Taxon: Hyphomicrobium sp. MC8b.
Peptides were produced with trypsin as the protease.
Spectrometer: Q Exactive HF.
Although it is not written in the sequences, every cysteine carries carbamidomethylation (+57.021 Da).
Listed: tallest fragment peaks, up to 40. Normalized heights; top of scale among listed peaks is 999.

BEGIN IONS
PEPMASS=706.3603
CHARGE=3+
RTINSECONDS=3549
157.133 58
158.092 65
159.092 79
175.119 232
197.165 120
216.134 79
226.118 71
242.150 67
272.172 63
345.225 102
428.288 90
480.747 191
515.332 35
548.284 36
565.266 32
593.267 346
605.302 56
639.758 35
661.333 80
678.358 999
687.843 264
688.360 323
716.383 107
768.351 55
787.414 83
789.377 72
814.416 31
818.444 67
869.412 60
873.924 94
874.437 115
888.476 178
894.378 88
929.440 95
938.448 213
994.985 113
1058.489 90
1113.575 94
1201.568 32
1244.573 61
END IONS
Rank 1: KIEGISDLWDESNREGIR
Confidence: high, 90%
Formula: C90H145N27O32
Calculated mass: 2116.0549 Da
Error: +2.0 ppm
Backbone bonds with an ion: 7 of 17
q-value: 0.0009
Order not fixed by the main ion series: G4-D7, L8-D10, E11-E15, G16-I17
Marked peaks:
  175.119 y1
  345.225 y3
  480.747 y8^2
  687.843 y11^2
  873.924 y15^2
  938.448 y16^2
  994.985 y17^2
  158.092 y1-NH3
  814.416 y7-NH3
  1058.489 y9-NH3
  1244.573 y10-NH3
  929.440 y16-H2O^2
  159.092 W immonium